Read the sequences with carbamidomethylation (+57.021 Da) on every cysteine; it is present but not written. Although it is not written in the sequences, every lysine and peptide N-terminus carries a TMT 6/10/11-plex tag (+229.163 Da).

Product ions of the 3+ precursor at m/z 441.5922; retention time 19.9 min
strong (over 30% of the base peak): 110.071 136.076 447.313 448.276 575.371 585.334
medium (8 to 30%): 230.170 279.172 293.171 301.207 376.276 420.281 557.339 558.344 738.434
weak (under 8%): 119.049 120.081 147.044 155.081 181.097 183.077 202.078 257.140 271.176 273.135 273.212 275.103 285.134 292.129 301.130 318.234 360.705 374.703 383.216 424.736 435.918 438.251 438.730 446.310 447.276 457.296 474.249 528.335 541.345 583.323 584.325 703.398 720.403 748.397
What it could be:
- AFHYQAK (99%)
Elemental formula: C57[13C]8H97N13[15N]2O14
Calculated mass: 1321.7549 Da
Bonds covered: 6 of 6
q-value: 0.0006
Assigned peaks:
110.071 H immonium
120.081 F immonium
136.076 Y immonium
230.170 intact tag
257.140 internal FH-CO
273.135 internal HY-CO
273.212 a(1)
285.134 internal FH
292.129 internal YQ
293.171 b(3)^2+
301.130 internal HY
301.207 b(1)
374.703 b(4)^2+
376.276 y(1)
420.281 a(2)
435.918 parent-NH3^3+
438.251 y(5)^2+
438.730 b(5)^2+
447.313 y(2)
448.276 b(2)
474.249 b(6)^2+
557.339 a(3)
558.344 y(3)-NH3
575.371 y(3)
585.334 b(3)
720.403 a(4)
738.434 y(4)
748.397 b(4)

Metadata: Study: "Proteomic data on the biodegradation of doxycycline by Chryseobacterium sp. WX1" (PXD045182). Source organism: Chryseobacterium sp. P567. Digestion enzyme: trypsin. How were the spectra acquired? On Orbitrap Exploris 480, using HCD.